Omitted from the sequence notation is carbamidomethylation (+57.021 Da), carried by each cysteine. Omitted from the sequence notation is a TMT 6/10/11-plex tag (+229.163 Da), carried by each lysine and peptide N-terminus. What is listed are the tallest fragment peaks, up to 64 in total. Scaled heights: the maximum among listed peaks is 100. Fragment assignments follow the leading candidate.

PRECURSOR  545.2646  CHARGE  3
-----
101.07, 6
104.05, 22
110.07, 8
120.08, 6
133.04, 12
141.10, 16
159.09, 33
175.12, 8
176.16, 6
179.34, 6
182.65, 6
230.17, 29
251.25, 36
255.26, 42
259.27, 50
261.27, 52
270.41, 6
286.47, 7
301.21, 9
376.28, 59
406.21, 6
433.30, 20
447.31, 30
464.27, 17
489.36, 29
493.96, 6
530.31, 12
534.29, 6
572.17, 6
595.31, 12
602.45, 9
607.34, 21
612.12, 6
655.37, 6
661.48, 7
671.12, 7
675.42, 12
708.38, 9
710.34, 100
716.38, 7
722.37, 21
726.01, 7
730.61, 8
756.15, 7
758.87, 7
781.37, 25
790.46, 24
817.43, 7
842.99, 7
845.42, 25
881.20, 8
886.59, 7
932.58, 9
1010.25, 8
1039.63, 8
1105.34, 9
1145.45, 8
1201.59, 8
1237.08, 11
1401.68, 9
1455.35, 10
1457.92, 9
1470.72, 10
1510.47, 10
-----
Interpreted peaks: 376.28 (y1+ +K) | 447.31 (y2+ +A) | 607.34 (y3+ +C) | 722.37 (y4+ +D) | 301.21 (b1+ +A) | 464.27 (b2+ +Y) | 595.31 (b3+ +M) | 710.34 (b4+ +D) | 781.37 (b5+ +A) | 104.05 (imm(M)) | 133.04 (imm(C(cam))) | 230.17 (intact tag)
Possible sequences: {"AYMDAMDCAK": "99%"}
Modifications: only the fixed ones
Chemical formula: C63[13C]8H114N14[15N]2O21S3
Monoisotopic mass: 1632.7716 Da
Error: +0.2 ppm
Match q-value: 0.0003
From protein: 14-3-3 protein epsilon (MGAL_10B073787, A0A8B6CCD5)
Protein positions: 156-165
Species: Mytilus galloprovincialis
Order not shown by the fragments: none

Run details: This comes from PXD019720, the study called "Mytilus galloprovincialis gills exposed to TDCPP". The sample derives from Mytilus galloprovincialis. Recorded for this sample: run type: fraction series; material: gills; mixed conditions: control, solvent control (acetone) and TDCPP 10 µg/L at 7 and 28 days; extract: high pH reversed-phase peptide fraction; fraction: fraction 4. Proteins were digested with trypsin. Analysis was carried out on LTQ Orbitrap Elite.